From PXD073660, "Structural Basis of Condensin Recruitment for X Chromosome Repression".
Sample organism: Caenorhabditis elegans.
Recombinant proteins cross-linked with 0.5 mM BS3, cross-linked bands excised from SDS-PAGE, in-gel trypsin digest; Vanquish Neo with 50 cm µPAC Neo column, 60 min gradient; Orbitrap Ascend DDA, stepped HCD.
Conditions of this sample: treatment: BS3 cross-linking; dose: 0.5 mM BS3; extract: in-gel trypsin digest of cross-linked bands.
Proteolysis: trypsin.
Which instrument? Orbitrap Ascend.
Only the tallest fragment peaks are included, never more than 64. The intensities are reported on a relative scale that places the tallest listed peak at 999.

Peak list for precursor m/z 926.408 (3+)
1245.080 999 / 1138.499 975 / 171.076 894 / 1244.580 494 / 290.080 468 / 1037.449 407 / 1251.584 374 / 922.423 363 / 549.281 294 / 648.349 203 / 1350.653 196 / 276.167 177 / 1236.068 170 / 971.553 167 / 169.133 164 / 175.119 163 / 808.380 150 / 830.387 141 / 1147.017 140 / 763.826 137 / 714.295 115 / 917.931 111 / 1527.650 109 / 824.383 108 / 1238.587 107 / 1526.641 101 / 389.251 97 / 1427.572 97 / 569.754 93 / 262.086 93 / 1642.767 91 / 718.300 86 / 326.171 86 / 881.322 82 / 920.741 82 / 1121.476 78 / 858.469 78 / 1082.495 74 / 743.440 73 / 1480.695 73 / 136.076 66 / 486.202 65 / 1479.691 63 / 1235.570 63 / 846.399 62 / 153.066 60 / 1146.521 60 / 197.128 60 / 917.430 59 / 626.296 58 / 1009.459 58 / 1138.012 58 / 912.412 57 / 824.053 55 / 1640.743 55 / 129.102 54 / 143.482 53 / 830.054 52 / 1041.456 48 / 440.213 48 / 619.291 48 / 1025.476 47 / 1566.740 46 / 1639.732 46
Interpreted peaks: 175.119 -> y1 +R | 276.167 -> y2 +T | 389.251 -> y3 +I | 549.281 -> y4 +C[+57.0215] | 648.349 -> y5 +V | 808.380 -> y6 +C[+57.0215] | 922.423 -> y7 +N | 1037.449 -> y8 +D | 1138.499 -> y9 +T | 569.754 -> y9(2+) | 1251.584 -> y10 +L | 626.296 -> y10(2+) | 1350.653 -> y11 +V | 1479.691 -> y12 +E | 1642.767 -> y13 +Y | 1146.521 -> y18(2+) | 1244.580 -> y20(2+) +PV | 830.054 -> y20(3+) | 290.080 -> b2 +[+43.0058]-DM | 486.202 -> b4 +PV | 1427.572 -> b11 | 714.295 -> b11(2+) | 1526.641 -> b12 +V | 763.826 -> b12(2+) | 1639.732 -> b13 +L | 1121.476 -> y9-NH3 | 1138.012 -> y18-NH3(2+) | 1235.570 -> y20-H2O(2+) | 1236.068 -> y20-NH3(2+) | 262.086 -> a2 | 920.741 -> p-NH3(3+) | 169.133 -> internal PV-CO | 197.128 -> internal PV | 326.171 -> internal PVE | 440.213 -> internal PVEN | 718.300 -> internal PVENYD | 136.076 -> imm Y | 830.387 -> y20(3+)+i | 1147.017 -> y18(2+)+i | 1245.080 -> y20(2+)+i | 1480.695 -> y12+i | 1527.650 -> b12+i | 1640.743 -> b13+i
Best match: [+43.0058]-DMPVENYDKYEVLTDNC[+57.0215]VC[+57.0215]ITR [more likely than not]